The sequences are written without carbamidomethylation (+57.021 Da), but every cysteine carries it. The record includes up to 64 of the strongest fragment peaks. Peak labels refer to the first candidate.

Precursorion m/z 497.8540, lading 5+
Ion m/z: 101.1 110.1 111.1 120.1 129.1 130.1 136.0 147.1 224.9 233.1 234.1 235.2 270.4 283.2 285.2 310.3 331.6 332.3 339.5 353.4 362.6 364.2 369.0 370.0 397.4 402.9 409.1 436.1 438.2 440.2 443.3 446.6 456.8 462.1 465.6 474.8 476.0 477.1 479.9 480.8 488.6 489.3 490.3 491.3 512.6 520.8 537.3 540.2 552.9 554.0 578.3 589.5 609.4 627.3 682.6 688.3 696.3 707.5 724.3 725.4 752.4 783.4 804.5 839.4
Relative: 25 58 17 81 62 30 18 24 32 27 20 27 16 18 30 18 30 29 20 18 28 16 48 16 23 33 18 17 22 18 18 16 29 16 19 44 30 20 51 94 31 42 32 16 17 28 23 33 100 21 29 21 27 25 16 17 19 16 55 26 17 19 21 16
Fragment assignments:
- y1, 147.1
- y5, 627.3
- y6, 724.3
- b4, 540.2
- b6, 752.4
- b7, 839.4
- b8^2, 488.6
- b9^2, 552.9
- y1-18, 129.1
- imm(H), 110.1
- imm(F), 120.1
- y6 isotope, 725.4
Candidate: M[Oxidation]VRHPDSHQLFIGNLPHEVDK (0.98)
Modifications: oxidation on M1; Calculated mass: 2484.2332 Da; Precursor mass error: +0.2 ppm; Intensity explained: 29%; Bonds covered: 8 of 20; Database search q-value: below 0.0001; Source protein: Ras GTPase-activating protein-binding protein 1 (G3bp1, P97855); Residues: 331-351; Taxon: Mus musculus; Observed mass: 2484.234 Da

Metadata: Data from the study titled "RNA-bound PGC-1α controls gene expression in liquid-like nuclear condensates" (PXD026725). In terms of species, the sample is from Mus musculus. The protease here was trypsin. Expect fragment mass errors of up to 0.5 m/z.